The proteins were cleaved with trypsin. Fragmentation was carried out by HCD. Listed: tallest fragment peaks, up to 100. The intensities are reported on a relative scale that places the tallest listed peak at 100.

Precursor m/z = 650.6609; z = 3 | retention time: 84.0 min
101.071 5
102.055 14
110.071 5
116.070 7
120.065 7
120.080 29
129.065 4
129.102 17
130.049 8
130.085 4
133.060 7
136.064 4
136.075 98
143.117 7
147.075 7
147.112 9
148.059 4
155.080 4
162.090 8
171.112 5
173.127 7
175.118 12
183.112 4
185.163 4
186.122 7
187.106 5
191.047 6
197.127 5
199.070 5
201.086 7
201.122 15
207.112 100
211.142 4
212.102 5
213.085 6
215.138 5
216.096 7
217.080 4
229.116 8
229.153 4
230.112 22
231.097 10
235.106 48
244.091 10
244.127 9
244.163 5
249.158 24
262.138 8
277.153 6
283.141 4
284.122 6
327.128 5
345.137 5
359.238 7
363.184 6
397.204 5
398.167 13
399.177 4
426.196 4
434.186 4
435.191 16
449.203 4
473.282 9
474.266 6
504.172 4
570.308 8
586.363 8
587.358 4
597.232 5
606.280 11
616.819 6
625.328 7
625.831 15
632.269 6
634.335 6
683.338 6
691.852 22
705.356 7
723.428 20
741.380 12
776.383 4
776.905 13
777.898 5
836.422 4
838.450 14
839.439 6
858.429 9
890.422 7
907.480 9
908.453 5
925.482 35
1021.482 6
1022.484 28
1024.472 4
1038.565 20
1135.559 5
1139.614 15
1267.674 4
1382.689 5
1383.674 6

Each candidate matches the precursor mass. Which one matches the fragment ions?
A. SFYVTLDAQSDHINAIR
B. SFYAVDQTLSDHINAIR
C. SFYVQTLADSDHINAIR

B.

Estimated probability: 0.99
Labelled peaks:
immonium Q 101.07
immonium H 110.07
immonium F 120.08
immonium Y 136.08
internal AV-CO 143.12
internal AV 171.11
internal LS-CO 173.13
y1 175.12
internal LS-H2O 183.11
internal TL-H2O 197.13
internal LS 201.12
a2 207.11
internal QT-H2O 212.10
internal TL 215.14
internal DQ-CO 216.10
internal QT 230.11
b2 235.11
internal DQ 244.09
internal DQT-H2O 327.13
internal DQT 345.14
y3 359.24
b3 398.17
internal YAVD 449.20
y4 473.28
y10 2+ 570.31
y5 586.36
y11-H2O 2+ 625.33
y11-NH3 2+ 625.83
y11 2+ 634.34
y12-NH3 2+ 683.34
y12 2+ 691.85
y6 723.43
y13 2+ 741.38
y14 2+ 776.91
y7 838.45
y15 2+ 858.43
y8-H2O 907.48
y8-NH3 908.45
y8 925.48
y9 1038.57
y10 1139.61
y11 1267.67
y12 1382.69